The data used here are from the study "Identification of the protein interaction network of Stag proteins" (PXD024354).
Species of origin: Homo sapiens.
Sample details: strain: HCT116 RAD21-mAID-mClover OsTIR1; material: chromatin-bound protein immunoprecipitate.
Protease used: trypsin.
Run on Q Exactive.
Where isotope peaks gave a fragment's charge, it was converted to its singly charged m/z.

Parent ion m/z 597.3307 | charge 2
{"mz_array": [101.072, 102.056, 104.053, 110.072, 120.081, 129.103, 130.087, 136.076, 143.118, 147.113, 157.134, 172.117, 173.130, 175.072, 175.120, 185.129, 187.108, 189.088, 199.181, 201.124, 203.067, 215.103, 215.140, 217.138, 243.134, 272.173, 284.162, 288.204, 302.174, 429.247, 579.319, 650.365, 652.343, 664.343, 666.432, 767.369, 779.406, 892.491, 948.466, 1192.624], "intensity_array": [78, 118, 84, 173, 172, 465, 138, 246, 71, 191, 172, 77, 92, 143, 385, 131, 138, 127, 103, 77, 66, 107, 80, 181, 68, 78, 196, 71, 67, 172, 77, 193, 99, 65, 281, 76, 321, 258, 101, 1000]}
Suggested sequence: TSIIEAQYLR
Probability correct: 99%
Calculated mass: 1192.6452 Da; Error: +1.4 ppm; Explained intensity: 31%; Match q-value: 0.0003; Protein match: Protein RRP5 homolog (PDCD11, Q14690); Residues: 437-446; Taxon: Homo sapiens; Observed mass: 1192.647 Da; Residues whose order the peaks leave open: T1-S2, A6-Y8
Labelled peaks: [(101.072, "Imm-Q"), (102.056, "Imm-E"), (136.076, "Imm-Y"), (175.120, "y1"), (189.088, "b2"), (284.162, "b3-H2O"), (288.204, "y2"), (302.174, "b3"), (650.365, "y5"), (779.406, "y6"), (892.491, "y7")]